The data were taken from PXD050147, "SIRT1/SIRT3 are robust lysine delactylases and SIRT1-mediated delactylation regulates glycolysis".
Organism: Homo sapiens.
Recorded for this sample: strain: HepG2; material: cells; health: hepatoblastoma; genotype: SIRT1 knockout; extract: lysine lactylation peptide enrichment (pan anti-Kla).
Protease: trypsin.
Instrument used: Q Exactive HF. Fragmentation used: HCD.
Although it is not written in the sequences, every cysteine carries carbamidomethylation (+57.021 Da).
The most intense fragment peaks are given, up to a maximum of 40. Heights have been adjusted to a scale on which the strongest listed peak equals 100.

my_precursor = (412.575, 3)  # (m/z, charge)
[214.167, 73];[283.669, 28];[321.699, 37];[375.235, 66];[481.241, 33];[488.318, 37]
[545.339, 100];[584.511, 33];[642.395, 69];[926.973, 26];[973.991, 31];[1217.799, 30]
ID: LTHELPGIK(+72.02)R (prob. 90%)
Modified residues: lactylation on K9 | Theoretical neutral mass: 1234.7034 Da | Explained intensity: 61% | Backbone bonds with an ion: 5 of 9 | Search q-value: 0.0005
What each peak is:
[214.167, 73] none;[283.669, 28] none;[321.699, 37] y5++;[375.235, 66] y2;[481.241, 33] b4;[488.318, 37] y3
[545.339, 100] y4;[584.511, 33] none;[642.395, 69] y5;[926.973, 26] none;[973.991, 31] none;[1217.799, 30] none